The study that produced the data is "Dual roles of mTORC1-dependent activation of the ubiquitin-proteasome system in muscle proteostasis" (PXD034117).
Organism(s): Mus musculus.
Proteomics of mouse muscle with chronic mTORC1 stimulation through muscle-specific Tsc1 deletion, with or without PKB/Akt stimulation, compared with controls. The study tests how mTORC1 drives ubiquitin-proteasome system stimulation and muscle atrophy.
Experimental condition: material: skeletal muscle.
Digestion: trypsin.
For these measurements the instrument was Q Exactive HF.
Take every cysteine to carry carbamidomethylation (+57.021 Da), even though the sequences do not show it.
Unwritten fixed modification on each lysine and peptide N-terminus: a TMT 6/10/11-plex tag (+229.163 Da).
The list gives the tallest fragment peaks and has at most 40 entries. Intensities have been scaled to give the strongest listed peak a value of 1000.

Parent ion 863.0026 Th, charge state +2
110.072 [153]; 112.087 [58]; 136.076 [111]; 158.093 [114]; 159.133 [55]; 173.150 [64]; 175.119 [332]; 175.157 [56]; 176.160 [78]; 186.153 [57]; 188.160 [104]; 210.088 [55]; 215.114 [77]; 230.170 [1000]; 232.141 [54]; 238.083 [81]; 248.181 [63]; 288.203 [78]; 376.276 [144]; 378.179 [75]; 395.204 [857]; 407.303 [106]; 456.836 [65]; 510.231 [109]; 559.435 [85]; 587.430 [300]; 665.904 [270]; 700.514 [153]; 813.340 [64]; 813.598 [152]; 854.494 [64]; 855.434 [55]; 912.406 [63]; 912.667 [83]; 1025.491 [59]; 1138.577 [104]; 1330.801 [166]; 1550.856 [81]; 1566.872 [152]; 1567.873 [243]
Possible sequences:
1. KLLVSSEDYGR: 99%
Modifications: only the fixed ones
Formula: C71[13C]8H131N17[15N]2O23
Theoretical neutral mass: 1723.9874 Da
Cleavages seen: 8 of 10
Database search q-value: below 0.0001
Source protein: Spectrin alpha chain, non-erythrocytic 1 (Sptan1, P16546)
Location: 1784-1794
Protein's organism: Mus musculus
Order taken from the database: S5-E7
Labelled peaks:
112.09: imm. R-NH3
136.08: imm. Y
158.09: y1-NH3
175.12: y1
215.11: y2-NH3
230.17: cleaved tag
232.14: y2
378.18: y3-NH3
395.20: y3
510.23: y4
559.44: a1
587.43: b1
665.90: b8 2+
700.51: b2
813.34: y7
813.60: b3
854.49: prec-NH3 2+
912.41: y8
912.67: b4
1025.49: y9
1138.58: y10
1330.80: b8